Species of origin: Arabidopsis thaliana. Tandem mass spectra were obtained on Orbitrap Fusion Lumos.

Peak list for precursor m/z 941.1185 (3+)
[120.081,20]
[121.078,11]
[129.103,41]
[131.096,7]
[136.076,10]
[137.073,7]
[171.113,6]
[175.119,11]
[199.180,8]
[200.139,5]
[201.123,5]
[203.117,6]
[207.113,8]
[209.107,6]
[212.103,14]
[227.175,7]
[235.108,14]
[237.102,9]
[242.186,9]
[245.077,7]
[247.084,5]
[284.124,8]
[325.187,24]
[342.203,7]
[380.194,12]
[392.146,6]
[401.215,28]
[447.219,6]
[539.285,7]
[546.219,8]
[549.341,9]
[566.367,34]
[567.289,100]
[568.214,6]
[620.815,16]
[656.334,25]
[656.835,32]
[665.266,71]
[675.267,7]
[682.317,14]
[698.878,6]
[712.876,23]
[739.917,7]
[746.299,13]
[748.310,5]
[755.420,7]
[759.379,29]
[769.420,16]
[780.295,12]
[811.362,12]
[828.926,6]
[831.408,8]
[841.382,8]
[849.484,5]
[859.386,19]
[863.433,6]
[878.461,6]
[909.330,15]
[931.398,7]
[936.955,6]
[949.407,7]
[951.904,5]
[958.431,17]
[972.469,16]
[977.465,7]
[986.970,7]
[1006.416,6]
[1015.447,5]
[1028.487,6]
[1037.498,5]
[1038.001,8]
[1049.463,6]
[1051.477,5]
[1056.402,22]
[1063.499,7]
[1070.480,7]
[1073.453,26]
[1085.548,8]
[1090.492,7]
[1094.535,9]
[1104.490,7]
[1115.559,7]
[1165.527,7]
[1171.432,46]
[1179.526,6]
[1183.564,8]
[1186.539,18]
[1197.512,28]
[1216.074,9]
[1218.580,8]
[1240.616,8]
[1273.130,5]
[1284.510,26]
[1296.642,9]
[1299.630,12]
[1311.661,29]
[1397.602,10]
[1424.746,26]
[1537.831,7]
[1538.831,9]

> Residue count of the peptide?
24 amino acid residues.

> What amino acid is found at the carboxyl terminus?
Arginine (R).

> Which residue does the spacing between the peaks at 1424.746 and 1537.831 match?
They sit 113.085 apart, and that matches leucine or isoleucine (L/I) (residue mass 113.084).

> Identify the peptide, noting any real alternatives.
#1 KLPNLPGEFDEALLLDFEDPS(ph)PER (99%)

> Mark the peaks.
ion	m/z
y1	175.119
y3	401.215
y4	568.214
y5	665.266
y6	780.295
y7	909.330
y8	1056.402
y9	1171.432
y10	1284.510
y11	1397.602
b2	242.186
b5	566.367
b8	849.484
b11	1240.616
b11(2+)	620.815
b12	1311.661
b12(2+)	656.334
b13	1424.746
b13(2+)	712.876
b14	1537.831
b14(2+)	769.420
y5-H3PO4	567.289
y6-H3PO4	682.317
y7-H3PO4	811.362
y8-H3PO4	958.431
y9-H3PO4	1073.453
y10-H3PO4	1186.539
y11-H3PO4	1299.630
b5-NH3	549.341
internal LL-CO	199.180
internal PN	212.103
internal LL	227.175
internal DE	245.077
internal PGE	284.124
internal LPN	325.187
internal LLD	342.203
internal EFD	392.146
internal PGEFD	546.219
internal PGEFDE	675.267
imm. F	120.081
b12(2+) 13C	656.835
b14 13C	1538.831

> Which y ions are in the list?
y1, y3, y4, y5, y6, y7, y8, y9, y10 and y11.

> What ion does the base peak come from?
Peak at m/z 567.289, assigned y5-H3PO4: the last 5 residues (PSPER), charge 1+ after loss of phosphoric acid.

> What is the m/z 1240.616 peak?
Peak m/z 1240.616 -> b11: the first 11 residues (KLPNLPGEFDE), charge 1+.

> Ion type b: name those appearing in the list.
b2, b5, b8, b11, b12, b13 and b14.